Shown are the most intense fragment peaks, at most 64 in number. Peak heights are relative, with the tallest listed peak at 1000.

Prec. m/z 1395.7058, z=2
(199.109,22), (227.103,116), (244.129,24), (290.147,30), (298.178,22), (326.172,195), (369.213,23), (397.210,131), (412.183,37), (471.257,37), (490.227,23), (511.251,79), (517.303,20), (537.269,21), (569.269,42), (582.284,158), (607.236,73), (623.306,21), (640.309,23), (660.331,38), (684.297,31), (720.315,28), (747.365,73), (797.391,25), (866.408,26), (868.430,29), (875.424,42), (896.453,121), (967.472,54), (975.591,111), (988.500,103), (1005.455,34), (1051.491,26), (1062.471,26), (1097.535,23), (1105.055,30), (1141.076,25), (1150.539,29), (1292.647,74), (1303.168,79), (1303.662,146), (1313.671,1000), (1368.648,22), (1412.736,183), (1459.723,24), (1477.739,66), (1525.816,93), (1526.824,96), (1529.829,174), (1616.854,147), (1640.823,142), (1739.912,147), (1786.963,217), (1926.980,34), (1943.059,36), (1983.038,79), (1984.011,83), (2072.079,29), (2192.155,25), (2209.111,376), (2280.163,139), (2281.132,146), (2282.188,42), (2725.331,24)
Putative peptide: GQPEVAPEGWVDLVPEVIQSGLAEDR
Est. probability: 0.99
Modified residues: none | Theoretical neutral mass: 2789.3872 Da | Cleavages seen: 16 of 25 | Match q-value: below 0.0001 | Species: Paracoccus denitrificans | Neutral mass: 2789.397 Da
Ion assignments:
199.109	int PE-CO
227.103	int PE
290.147	y(2)
326.172	int PEV
397.210	int PEVA
412.183	b(4)
490.227	y(4)
511.251	b(5)
569.269	int PEGWV
582.284	b(6)
623.306	int PEVAPE
660.331	y(6)
684.297	int PEGWVD
747.365	y(7)
875.424	y(8)
988.500	y(9)
1051.491	b(10)
1105.055	y(20)++
1150.539	b(11)
1303.168	y(24)++
1303.662	y(24)++ M+1
1313.671	y(12)
1412.736	y(13)
1459.723	b(14)-H2O
1477.739	b(14)
1525.816	y(14)
1526.824	y(14) M+1
1640.823	y(15)
1739.912	y(16)
1983.038	y(18)
2209.111	y(20)
2280.163	y(21)

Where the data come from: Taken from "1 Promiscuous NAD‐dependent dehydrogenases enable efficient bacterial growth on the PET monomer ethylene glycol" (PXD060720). The sample is from Paracoccus denitrificans SD1. The sample: material: cells. Cleaved with trypsin. MS2 spectra: HCD, acquired on Orbitrap Exploris 480.